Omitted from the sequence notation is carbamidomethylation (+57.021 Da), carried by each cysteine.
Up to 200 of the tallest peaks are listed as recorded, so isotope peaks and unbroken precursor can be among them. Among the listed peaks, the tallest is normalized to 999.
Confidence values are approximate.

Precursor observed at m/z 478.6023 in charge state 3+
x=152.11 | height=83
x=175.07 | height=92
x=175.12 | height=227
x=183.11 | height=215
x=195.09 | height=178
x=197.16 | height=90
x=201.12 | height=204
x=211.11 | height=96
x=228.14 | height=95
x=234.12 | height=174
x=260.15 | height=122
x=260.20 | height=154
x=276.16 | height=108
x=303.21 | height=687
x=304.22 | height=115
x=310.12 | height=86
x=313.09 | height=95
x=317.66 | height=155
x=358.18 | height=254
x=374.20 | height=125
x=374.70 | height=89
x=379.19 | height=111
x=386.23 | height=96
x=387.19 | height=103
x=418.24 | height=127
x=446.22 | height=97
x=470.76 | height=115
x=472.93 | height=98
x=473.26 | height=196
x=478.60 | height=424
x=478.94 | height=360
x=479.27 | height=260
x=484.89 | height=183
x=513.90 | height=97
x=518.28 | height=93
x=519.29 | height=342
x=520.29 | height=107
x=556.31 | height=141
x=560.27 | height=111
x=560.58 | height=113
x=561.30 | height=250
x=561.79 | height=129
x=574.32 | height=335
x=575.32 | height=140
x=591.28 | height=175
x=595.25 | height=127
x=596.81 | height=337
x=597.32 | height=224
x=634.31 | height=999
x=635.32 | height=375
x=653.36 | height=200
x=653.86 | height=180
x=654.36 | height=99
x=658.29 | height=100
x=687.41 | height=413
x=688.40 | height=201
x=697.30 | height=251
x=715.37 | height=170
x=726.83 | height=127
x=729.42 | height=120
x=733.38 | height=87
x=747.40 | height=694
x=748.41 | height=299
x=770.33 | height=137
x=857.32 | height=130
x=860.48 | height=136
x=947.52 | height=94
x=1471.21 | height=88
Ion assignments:
  152.11 y2++
  175.07 internal SS
  175.12 y1
  183.11 internal SL-H2O
  201.12 internal SL
  260.15 y4++
  303.21 y2
  304.22 y2 isotope
  317.66 y5++
  374.20 y6++
  374.70 y6++ isotope
  418.24 y3
  472.93 precursor-NH3+++
  478.60 precursor+++
  478.94 precursor+++ isotope
  479.27 precursor+++ 2nd isotope
  519.29 y4
  520.29 y4 isotope
  556.31 b6-H2O
  561.30 y10++
  574.32 b6
  575.32 b6 isotope
  596.81 y11++
  597.32 y11++ isotope
  634.31 y5
  635.32 y5 isotope
  653.36 y12++
  653.86 y12++ isotope
  654.36 y12++ 2nd isotope
  687.41 b7
  747.40 y6
  748.41 y6 isotope
  860.48 y7
  947.52 y8
Plausible peptides:
1. KLASSSLLDTDKR 0.99
Mods: none | Elemental formula: C60H108N18O22 | Calculated mass: 1432.7886 Da | Precursor mass error: -2.4 ppm | Intensity explained: 66% | Measured neutral mass: 1432.785 Da | Order not fixed by the main ion series: none

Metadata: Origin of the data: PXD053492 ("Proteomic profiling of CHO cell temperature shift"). The biological material was derived from Cricetulus griseus. Sample details: strain: CHO-K1 (monoclonal antibody producing); material: cells; medium: SFM-II; treatment: 37 °C (no shift). Digestion enzyme: trypsin. The peptide ions were fragmented by HCD; the mass spectrometer was Orbitrap Eclipse.